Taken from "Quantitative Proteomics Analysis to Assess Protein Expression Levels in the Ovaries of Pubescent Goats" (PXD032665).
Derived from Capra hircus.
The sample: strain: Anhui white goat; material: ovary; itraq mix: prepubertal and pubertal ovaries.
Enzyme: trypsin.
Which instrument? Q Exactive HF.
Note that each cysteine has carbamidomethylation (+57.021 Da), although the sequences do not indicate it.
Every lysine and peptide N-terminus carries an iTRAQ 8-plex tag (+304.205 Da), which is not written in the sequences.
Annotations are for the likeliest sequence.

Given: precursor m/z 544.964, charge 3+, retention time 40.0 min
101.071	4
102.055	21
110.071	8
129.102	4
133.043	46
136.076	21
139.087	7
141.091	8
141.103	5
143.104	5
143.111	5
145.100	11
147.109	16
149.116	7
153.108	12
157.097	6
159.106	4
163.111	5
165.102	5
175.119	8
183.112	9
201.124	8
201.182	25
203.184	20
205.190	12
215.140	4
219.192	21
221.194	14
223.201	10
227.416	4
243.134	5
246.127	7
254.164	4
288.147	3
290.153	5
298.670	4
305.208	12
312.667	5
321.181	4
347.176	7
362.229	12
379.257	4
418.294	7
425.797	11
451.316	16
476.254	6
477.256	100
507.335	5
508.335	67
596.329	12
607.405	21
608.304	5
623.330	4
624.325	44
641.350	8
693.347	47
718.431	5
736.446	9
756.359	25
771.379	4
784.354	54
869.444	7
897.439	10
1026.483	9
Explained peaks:
477.256,b2
508.335,y2
784.354,b4
133.043,imm(C(cam))
624.325,b3
756.359,a4
102.055,imm(E)
607.405,y3
451.316,y1
305.208,cleaved tag
362.229,b1
596.329,a3
897.439,b5
1026.483,b6
736.446,y4
869.444,a5
157.097,int. VG
243.134,int. IE
718.431,y4-H2O
129.102,int. VG-CO
215.140,int. IE-CO
Plausible peptides:
1) GDFCIEVGK (prob. 0.99)
Modified residues: only the fixed ones
Share of listed intensity explained: 55%
Bond coverage: 8 of 8
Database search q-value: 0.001
Measured neutral mass: 1631.870 Da